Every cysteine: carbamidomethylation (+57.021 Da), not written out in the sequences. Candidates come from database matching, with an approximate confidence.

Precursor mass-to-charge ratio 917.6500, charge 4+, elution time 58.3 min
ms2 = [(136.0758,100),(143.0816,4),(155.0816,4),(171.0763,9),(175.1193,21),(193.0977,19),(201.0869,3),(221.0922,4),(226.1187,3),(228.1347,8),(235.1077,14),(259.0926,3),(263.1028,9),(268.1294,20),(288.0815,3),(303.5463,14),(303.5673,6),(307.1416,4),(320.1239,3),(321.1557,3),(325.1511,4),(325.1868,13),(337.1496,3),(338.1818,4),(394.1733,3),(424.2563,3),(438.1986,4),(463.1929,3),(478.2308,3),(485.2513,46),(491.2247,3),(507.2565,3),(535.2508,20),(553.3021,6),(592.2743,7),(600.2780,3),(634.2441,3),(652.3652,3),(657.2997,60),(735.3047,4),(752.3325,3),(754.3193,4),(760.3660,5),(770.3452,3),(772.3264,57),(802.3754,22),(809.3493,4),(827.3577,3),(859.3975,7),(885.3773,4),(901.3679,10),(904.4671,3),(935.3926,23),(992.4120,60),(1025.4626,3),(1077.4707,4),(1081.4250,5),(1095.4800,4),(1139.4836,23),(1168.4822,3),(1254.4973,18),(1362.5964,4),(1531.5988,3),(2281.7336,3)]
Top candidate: unassigned

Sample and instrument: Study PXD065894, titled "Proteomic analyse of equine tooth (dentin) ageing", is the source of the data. The sample was prepared from Equus caballus. Conditions of this sample: material: dentin. Digestion protease: trypsin. The mass spectrometer used for acquisition was Q Exactive HF.